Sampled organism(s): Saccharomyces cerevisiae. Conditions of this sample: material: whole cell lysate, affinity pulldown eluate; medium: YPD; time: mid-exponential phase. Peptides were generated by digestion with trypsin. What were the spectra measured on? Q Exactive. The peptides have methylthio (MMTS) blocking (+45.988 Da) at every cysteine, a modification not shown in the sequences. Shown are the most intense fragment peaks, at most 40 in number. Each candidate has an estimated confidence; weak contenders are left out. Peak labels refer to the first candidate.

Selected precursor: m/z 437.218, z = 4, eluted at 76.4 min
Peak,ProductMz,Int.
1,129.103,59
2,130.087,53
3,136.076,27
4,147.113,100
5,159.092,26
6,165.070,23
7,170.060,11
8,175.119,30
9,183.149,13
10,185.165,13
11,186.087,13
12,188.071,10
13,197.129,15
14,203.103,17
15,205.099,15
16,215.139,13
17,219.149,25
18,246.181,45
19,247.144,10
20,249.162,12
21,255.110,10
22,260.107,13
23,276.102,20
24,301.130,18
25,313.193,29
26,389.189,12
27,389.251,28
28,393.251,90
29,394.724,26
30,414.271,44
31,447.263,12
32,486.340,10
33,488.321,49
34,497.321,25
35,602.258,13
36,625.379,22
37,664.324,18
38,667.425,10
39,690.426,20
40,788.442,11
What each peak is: y1 = 175.12, y3 = 389.25, y4 = 488.32, y5 = 625.38, y5++ = 313.19, y6 = 788.44, y6++ = 394.72, b5 = 602.26, b2-NH3 = 255.11, imm(Y) = 136.08
Peptide call: DRESNNELYHVITR (prob. 0.90)
Calculated monoisotopic mass: 1744.8493 Da | Intensity explained: 24% | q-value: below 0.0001